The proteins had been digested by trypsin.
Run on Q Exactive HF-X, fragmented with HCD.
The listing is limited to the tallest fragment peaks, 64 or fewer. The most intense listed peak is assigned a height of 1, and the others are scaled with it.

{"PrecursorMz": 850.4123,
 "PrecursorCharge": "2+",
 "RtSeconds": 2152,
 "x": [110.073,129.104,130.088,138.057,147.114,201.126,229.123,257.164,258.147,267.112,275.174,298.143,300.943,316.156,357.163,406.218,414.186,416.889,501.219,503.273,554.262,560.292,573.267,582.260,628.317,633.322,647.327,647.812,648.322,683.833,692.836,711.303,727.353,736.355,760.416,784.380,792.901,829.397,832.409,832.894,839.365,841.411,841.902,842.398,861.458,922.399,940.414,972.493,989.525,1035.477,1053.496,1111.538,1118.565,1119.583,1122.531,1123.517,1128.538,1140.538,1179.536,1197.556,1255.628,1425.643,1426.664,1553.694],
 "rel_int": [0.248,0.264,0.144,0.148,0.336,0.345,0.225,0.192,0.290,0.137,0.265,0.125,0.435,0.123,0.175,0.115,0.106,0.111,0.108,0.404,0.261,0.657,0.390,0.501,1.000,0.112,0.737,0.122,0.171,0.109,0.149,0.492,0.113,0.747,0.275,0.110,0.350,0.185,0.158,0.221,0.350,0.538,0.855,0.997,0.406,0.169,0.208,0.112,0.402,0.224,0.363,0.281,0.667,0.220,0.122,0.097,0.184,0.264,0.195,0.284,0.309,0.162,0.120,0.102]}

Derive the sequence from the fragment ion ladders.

The precursor has m/z 850.4123 and charge 2+, which gives a neutral mass of 1698.810 Da.

Here is the y series, read from the C-terminus and starting from water plus a proton (19.018):
y1 147.114: +128.096 = K
y2 275.174: +128.060 = Q
y3 406.218: +131.044 = M
y4 503.273: +97.055 = P
y5 560.292: +57.019 = G
y6 647.327: +87.035 = S
y7 760.416: +113.089 = L/I
y8 861.458: +101.042 = T
y9 989.525: +128.067 = Q
y10 1118.565: +129.040 = E
y11 1255.628: +137.063 = H
From the last y ion up to MH+: 444.19 = an unassigned stretch

b-ion series, N-terminus onward, starting at 1.007 (a proton):
b2 229.123: +228.116 = maybe D + L/I, or E + V; order not shown
b3 316.156: +87.033 = S
b5 582.260: +266.104 = maybe E + H; order not shown
b6 711.303: +129.043 = E
b7 839.365: +128.062 = Q
b8 940.414: +101.049 = T
b9 1053.496: +113.082 = L/I
b10 1140.538: +87.042 = S
b11 1197.556: +57.018 = G
b13 1425.643: +228.087 = maybe M + P, or N + N; order not shown
b14 1553.694: +128.051 = Q
Spacing between the final b ion and MH+ minus water: 128.11 = K

Joining the ladders at b 316.156 and y 1255.628: 129.04 = E

Putting the steps together: (228.116 Da)SEHEQTLSGPMQK. This is not a full sequence. Leu and Ile weigh the same, so both are written L.

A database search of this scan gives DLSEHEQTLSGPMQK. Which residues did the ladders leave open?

DL accounts for the 228.116 gap (calc. 228.111).
The peptide's calculated mass is 1698.788 Da.

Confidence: very high
Peak labels: {"110.073": "imm. H", "129.104": "y1-H2O", "130.088": "y1-NH3", "147.114": "y1", "201.126": "a2", "229.123": "b2", "257.164": "y2-H2O", "258.147": "y2-NH3", "267.112": "int. EH", "275.174": "y2", "298.143": "b3-H2O", "316.156": "b3", "357.163": "int. PMQ", "406.218": "y3", "414.186": "int. GPMQ", "503.273": "y4", "554.262": "a5", "560.292": "y5", "582.260": "b5", "628.317": "y11++", "647.327": "y6", "647.812": "b12++", "683.833": "y12-H2O++", "692.836": "y12++", "711.303": "b6", "727.353": "y13-H2O++", "736.355": "y13++", "760.416": "y7", "784.380": "y14-NH3++", "792.901": "y14++", "839.365": "b7", "841.411": "precursor-H2O++", "841.902": "precursor-NH3++", "842.398": "precursor-NH3++ isotope", "861.458": "y8", "922.399": "b8-H2O", "940.414": "b8", "972.493": "y9-NH3", "989.525": "y9", "1035.477": "b9-H2O", "1053.496": "b9", "1118.565": "y10", "1122.531": "b10-H2O", "1123.517": "b10-NH3", "1140.538": "b10", "1179.536": "b11-H2O", "1197.556": "b11", "1255.628": "y11", "1425.643": "b13", "1553.694": "b14"}